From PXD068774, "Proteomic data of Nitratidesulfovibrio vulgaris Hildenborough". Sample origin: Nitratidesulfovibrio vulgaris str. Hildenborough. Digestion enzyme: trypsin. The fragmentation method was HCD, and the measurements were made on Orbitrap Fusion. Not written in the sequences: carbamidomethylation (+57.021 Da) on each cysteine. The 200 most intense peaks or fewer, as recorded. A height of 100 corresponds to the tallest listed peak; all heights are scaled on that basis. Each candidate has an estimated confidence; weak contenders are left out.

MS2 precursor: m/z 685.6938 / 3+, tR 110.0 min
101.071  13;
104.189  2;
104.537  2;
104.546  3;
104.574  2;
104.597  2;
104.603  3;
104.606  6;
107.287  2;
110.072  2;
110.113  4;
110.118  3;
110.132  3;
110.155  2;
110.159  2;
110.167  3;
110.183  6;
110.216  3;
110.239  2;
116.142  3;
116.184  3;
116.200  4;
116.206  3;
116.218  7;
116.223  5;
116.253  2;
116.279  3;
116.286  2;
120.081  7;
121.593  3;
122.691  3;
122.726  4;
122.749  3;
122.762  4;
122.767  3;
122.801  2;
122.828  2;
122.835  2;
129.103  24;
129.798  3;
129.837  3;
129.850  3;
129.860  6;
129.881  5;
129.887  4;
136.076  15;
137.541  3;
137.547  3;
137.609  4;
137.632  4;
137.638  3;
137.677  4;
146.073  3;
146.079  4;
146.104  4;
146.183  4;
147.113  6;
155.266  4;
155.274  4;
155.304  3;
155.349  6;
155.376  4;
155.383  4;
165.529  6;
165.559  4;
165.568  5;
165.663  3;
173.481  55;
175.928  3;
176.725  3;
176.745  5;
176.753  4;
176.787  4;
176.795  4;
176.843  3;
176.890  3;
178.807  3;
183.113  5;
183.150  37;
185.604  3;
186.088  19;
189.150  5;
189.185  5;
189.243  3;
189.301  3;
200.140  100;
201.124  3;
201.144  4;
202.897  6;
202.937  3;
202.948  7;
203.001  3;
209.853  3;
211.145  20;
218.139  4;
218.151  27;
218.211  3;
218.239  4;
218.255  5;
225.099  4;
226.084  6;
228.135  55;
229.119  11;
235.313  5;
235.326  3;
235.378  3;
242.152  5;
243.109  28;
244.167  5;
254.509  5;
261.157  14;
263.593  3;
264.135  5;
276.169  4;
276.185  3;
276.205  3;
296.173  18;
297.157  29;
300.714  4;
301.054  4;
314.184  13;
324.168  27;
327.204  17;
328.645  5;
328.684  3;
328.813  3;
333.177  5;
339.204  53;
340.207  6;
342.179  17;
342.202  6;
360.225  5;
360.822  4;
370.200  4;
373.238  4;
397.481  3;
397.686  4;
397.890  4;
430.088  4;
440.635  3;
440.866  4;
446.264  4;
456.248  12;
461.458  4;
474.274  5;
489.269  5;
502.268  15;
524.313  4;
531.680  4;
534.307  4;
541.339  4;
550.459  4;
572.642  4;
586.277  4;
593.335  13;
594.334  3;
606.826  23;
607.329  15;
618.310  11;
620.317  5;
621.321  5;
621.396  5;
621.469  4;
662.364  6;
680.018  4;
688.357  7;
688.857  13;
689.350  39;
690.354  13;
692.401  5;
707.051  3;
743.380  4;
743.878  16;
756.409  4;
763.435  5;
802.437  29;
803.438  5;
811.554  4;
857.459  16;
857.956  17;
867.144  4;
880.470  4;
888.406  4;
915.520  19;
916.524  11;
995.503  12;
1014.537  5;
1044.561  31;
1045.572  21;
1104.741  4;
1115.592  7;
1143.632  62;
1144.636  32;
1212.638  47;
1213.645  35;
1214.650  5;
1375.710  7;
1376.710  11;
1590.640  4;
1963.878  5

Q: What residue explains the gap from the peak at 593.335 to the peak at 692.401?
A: The peaks are 99.066 apart, matching valine (V) with residue mass 99.068.

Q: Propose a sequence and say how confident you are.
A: {"QGGVPIQYPTGGHAVFIDAK": "very high, 99%"}

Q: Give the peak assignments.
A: y2-H2O (200.140); internal-PIQ (339.204); y12 (1212.638); y12 isotope (1213.645); b3 (243.109); y2 (218.151); b4-H2O (324.168); y1-H2O (129.103); y12++ (606.826); b2 (186.088); b4 (342.179); y16++ isotope (857.956); y16++ (857.459); y14-NH3++ (743.878); internal-PIQY (502.268); y12++ isotope (607.329); immonium Y (136.076); a4 (314.184); a1 (101.071); y5 (593.335); y13 isotope (1376.710); y11 (1115.592); y13 (1375.710); immonium F (120.081); y13++ (688.357); b7-H2O (662.364); y1 (147.113); b3-NH3 (226.084); internal-PIQ isotope (340.207); y10 (1014.537); y12 2nd isotope (1214.650); y6 (692.401); y7 (763.435); y3 (333.177); y14-H2O++ (743.380); b6-H2O (534.307); y2-H2O isotope (201.144); b3-H2O (225.099); y4 (446.264); precursor-NH3+++ (680.018); y2-NH3 (201.124); y5 isotope (594.334); immonium H (110.072)
Likely interfering peptide: NIVELLAEEVNK (2+, m/z 685.88): b2 (228.135); y2 (261.157); b3 (327.204); y3 (360.225); b4 (456.248); y4 (489.269); y5 (618.310); y6 (689.350); y7 (802.437); y8 (915.520); y9 (1044.561); y10 (1143.632)